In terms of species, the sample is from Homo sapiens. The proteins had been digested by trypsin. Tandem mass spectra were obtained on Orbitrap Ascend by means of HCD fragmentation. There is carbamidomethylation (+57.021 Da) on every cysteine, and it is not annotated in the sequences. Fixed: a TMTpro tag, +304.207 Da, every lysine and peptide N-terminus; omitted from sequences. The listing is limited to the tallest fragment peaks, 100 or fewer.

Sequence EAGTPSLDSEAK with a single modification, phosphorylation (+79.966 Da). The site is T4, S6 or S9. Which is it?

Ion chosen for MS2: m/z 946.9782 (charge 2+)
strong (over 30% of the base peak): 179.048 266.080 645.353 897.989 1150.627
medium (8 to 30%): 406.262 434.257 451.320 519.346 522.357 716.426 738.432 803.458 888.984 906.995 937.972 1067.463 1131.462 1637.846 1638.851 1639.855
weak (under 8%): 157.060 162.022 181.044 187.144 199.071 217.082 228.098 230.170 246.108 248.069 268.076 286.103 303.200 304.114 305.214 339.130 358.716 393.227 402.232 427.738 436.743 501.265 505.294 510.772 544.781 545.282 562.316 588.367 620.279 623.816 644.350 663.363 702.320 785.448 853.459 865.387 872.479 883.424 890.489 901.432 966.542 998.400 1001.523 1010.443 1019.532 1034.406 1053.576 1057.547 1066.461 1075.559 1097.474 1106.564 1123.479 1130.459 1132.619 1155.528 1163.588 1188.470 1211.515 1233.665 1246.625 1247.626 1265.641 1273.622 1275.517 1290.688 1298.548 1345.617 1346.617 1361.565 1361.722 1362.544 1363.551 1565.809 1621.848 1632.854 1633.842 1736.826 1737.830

There is a fit between y7 at 1053.576 and y8 at 1150.627 and T4, and none between y7 at 1053.576 and y8 at 1150.627 and S6. Checked against y4 at 738.432, y5 at 853.459 and y8 at 1150.627: T4 fits, no fit for S9. Site: T4. Peptide: EAGT(ph)PSLDSEAK.

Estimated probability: 98%
Explained peaks: 199.071 is internal SE-H2O | 217.082 is internal SE | 305.214 is tag ion | 406.262 is a1 | 434.257 is b1 | 451.320 is y1 | 505.294 is b2 | 522.357 is y2 | 562.316 is b3 | 645.353 is b4-H3PO4 | 738.432 is y4 | 853.459 is y5 | 897.989 is p-H3PO4 2+ | 937.972 is p-H2O 2+ | 966.542 is y6 | 1053.576 is y7 | 1057.547 is b8-H3PO4 | 1132.619 is y8-H2O | 1150.627 is y8 | 1155.528 is b8 | 1233.665 is y9-H3PO4 | 1273.622 is b10-H3PO4 | 1290.688 is y10-H3PO4 | 1361.722 is y11-H3PO4